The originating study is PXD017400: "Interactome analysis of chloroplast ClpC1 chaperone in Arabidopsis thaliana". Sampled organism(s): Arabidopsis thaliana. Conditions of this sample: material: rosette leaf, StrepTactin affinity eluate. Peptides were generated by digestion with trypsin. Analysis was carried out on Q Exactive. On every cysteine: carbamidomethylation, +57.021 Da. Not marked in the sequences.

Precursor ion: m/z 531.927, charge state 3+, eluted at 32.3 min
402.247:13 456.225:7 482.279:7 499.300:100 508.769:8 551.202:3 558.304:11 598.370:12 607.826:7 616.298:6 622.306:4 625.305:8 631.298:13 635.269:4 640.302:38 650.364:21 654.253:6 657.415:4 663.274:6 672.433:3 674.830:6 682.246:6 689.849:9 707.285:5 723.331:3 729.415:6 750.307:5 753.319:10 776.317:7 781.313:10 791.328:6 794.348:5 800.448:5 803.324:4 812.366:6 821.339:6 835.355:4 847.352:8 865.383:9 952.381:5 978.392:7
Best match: NTVPGDVSAMVPGGIR with an aluminium ion in place of three protons (+23.958 Da); the site is not settled (0.90)
Observed mass: 1592.759 Da
Labelled peaks: 499.300 -> y5, 640.302 -> y13 2+, 402.247 -> y4, 631.298 -> y13-H2O 2+, 598.370 -> y6, 689.849 -> y14 2+, 847.352 -> b9-H2O, 978.392 -> b10-H2O, 776.317 -> b8-H2O, 482.279 -> y5-NH3, 729.415 -> y7, 800.448 -> y8, 707.285 -> b7, 551.202 -> internal PGD[+23.9581]VSA